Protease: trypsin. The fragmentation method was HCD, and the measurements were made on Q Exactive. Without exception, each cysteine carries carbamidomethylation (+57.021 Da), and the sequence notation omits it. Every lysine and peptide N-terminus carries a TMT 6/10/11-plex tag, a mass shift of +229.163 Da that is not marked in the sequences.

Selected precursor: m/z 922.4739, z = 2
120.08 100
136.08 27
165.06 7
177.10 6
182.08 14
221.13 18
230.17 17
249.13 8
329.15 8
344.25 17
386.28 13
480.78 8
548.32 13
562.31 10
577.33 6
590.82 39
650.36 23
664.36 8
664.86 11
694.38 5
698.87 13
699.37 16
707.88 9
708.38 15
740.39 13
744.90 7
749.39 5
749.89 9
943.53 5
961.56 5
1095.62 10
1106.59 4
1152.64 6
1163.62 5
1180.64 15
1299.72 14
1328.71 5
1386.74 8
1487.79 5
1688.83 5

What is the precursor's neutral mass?
1842.933 Da = 2 × (m/z − 1.00728).

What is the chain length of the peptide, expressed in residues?
It contains 14 residues.

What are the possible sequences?
RPLSYGGYGFSTFY, secure

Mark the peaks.
imm(F) (120.08), imm(Y) (136.08), y1 (182.08), internal-TF-CO (221.13), whole tag (230.17), internal-TF (249.13), y2 (329.15), b1 (386.28), b7(2+) (480.78), b8(2+) (562.31), b9(2+) (590.82), b10(2+) (664.36), b10(2+) isotope (664.86), b11-H2O(2+) (698.87), b11-H2O(2+) isotope (699.37), b11(2+) (707.88), b11(2+) isotope (708.38), b12-H2O(2+) (749.39), b12-NH3(2+) (749.89), b7-NH3 (943.53), b8-NH3 (1106.59), a9 (1152.64), b9-NH3 (1163.62), b9 (1180.64)

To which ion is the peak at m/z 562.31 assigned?
The identity of the m/z 562.31 peak is b8(2+): the first 8 residues (RPLSYGGY), charge 2+.

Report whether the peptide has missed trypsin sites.
Count: 0.

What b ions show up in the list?
b1, b7, b8, b9, b10 and b11.

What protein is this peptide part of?
Keratin-associated protein 19-4 (Krtap19-4, Q925H7, Mus musculus), residues 71 to 84.